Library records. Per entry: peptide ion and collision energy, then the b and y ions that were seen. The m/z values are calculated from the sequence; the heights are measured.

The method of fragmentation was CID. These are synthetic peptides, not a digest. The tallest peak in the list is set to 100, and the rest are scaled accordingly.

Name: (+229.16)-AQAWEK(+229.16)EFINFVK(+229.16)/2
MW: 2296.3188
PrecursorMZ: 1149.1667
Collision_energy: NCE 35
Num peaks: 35
376.276 55 y1
429.266 36 b2
475.344 30 y2
500.303 32 b3
586.845 5 b6^2+
622.413 35 y3
651.366 20 b7^2+
686.382 28 b4
724.901 25 b8^2+
736.456 73 y4
741.958 40 y8^2+
781.443 25 b9^2+
806.479 12 y9^2+
815.425 53 b5
838.464 100 b10^2+
849.540 34 y5
899.519 35 y10^2+
911.998 60 b11^2+
935.037 33 y11^2+
961.532 61 b12^2+
996.608 68 y6
999.067 43 y12^2+
1125.651 41 y7
1172.683 36 b6
1301.725 79 b7
1448.794 58 b8
1482.908 57 y8
1561.878 72 b9
1611.951 31 y9
1675.921 38 b10
1798.030 26 y10
1822.989 34 b11
1869.068 17 y11
1922.058 51 b12
1997.126 6 y12

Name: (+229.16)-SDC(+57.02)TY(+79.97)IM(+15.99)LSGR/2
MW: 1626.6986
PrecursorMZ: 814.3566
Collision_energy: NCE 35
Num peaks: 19
232.140 3 y2
317.202 9 b1
319.172 14 y3
346.692 1 y6^2+
432.257 100 y4
579.292 14 y5
592.260 10 b3
598.746 7 y9^2+
692.376 6 y6
693.307 9 b4
935.406 5 y7
936.337 15 b5
1036.453 9 y8
1049.421 25 b6
1196.484 39 y9
1309.541 12 b8
1311.511 9 y10
1396.573 2 b9
1453.594 11 b10

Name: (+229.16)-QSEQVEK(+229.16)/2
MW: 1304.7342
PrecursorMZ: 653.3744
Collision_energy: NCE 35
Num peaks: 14
358.229 32 b1
376.276 50 y1
431.248 2 y5^2+
445.261 13 b2
474.764 6 y6^2+
505.318 44 y2
574.303 63 b3
604.387 56 y3
702.362 41 b4
732.445 34 y4
801.430 30 b5
861.488 14 y5
930.473 49 b6
948.520 100 y6

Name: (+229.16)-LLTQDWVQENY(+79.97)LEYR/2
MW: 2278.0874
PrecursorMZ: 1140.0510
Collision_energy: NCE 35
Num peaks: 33
338.182 7 y2
343.254 12 b1
456.338 22 b2
467.225 3 y3
557.386 12 b3
580.309 4 y4
597.745 1 y8^2+
647.279 2 y9^2+
685.445 13 b4
740.319 2 y10^2+
797.832 2 y11^2+
800.472 100 b5
823.339 8 y5
861.862 4 y12^2+
912.385 8 y13^2+
937.382 20 y6
968.927 8 y14^2+
986.551 25 b6
1066.424 12 y7
1085.619 43 b7
1194.483 4 y8
1213.678 18 b8
1293.551 17 y9
1342.720 13 b9
1456.763 6 b10
1479.630 67 y10
1594.657 15 y11
1699.793 2 b11
1722.716 2 y12
1812.877 3 b12
1823.764 10 y13
1936.848 6 y14
1941.920 6 b13

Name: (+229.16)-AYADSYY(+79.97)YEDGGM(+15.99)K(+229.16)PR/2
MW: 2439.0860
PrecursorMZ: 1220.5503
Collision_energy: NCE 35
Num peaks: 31
464.271 8 b2
535.308 8 b3
629.430 5 y3
649.324 3 y9^2+
650.335 82 b4
737.367 7 b5
770.839 1 y10^2+
776.465 2 y4
833.486 3 y5
890.508 100 y6
895.887 3 y12^2+
900.430 6 b6
953.400 3 y13^2+
988.919 3 y14^2+
1005.535 10 y7
1070.450 8 y15^2+
1084.968 3 b14^2+
1133.494 5 b15^2+
1134.578 7 y8
1143.460 13 b7
1297.641 5 y9
1306.523 3 b8
1435.566 10 b9
1540.670 2 y10
1550.593 76 b10
1607.614 3 b11
1664.635 1 b12
1703.734 2 y11
1790.766 26 y12
1905.793 2 y13
1976.830 1 y14

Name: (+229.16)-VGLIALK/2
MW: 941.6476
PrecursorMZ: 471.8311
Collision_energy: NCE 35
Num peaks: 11
147.113 11 y1
260.197 14 y2
329.239 2 b1
331.234 9 y3
386.260 4 b2
444.318 13 y4
499.344 16 b3
612.428 37 b4
614.424 2 y6
683.465 100 b5
796.549 56 b6

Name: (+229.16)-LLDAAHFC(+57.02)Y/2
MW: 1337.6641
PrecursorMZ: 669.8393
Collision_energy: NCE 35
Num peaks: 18
342.112 19 y2
343.254 4 b1
425.753 99 b6^2+
456.338 3 b2
489.180 15 y3
498.716 5 y8^2+
499.287 49 b7^2+
571.365 47 b3
579.302 100 b8^2+
626.239 18 y4
642.402 15 b4
697.276 3 y5
713.440 90 b5
768.313 23 y6
850.498 72 b6
883.340 3 y7
996.424 7 y8
997.567 35 b7

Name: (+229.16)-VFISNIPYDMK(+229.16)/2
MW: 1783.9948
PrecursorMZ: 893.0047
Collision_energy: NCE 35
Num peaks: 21
329.239 23 b1
376.276 12 y1
476.307 34 b2
507.316 94 y2
589.391 32 b3
622.343 11 y3
676.423 17 b4
728.889 1 y10^2+
785.406 4 y4
790.466 78 b5
882.459 100 y5
903.550 56 b6
995.543 15 y6
1000.603 1 b7
1109.586 13 y7
1163.666 3 b8
1196.618 39 y8
1278.693 45 b9
1309.702 11 y9
1409.734 4 b10
1456.771 22 y10

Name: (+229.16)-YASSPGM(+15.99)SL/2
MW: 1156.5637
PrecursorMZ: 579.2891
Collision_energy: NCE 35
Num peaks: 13
219.134 13 y2
366.169 2 y3
393.234 3 b1
464.271 9 b2
520.244 95 y5
551.303 17 b3
607.276 8 y6
638.335 100 b4
694.308 3 y7
765.345 2 y8
792.409 4 b6
939.444 33 b7
1026.476 1 b8

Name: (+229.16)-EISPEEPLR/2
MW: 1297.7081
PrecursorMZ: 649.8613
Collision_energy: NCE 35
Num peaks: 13
359.213 31 b1
385.256 67 y3
472.297 26 b2
514.298 70 y4
559.329 36 b3
656.382 1 b4
740.394 21 y6
785.424 80 b5
827.426 32 y7
914.467 100 b6
940.510 34 y8
1011.520 3 b7
1124.604 18 b8

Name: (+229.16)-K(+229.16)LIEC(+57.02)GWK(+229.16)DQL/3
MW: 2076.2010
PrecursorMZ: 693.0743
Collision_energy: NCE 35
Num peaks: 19
294.218 31 b1^2+
350.760 54 b2^2+
407.302 69 b3^2+
471.823 100 b4^2+
551.838 38 b5^2+
568.292 54 y7^2+
580.349 54 b6^2+
587.428 15 b1
673.389 54 b7^2+
700.512 8 b2
732.445 31 y4
813.596 15 b3
852.018 31 b8^2+
909.531 38 b9^2+
918.525 23 y5
942.639 23 b4
975.546 31 y6
1135.577 31 y7
1264.619 23 y8

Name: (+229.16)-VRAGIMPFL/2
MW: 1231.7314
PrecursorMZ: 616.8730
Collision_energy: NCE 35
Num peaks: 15
279.170 13 y2
307.203 5 b4^2+
329.239 4 b1
363.745 9 b5^2+
376.223 47 y3
429.265 41 b6^2+
477.791 65 b7^2+
485.340 6 b2
507.264 12 y4
551.326 85 b8^2+
556.377 2 b3
726.482 22 b5
857.523 100 b6
904.507 6 y8
1101.644 5 b8

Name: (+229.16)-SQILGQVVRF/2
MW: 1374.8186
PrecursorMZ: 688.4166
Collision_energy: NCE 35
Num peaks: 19
317.202 12 b1
322.187 3 y2
421.256 6 y3
445.261 31 b2
466.290 3 y8^2+
520.324 9 y4
530.319 12 y9^2+
558.345 41 b3
605.877 100 b9^2+
648.383 3 y5
671.429 44 b4
705.404 31 y6
728.450 9 b5
818.488 41 y7
856.509 47 b6
931.572 22 y8
955.577 34 b7
1054.646 22 b8
1059.631 19 y9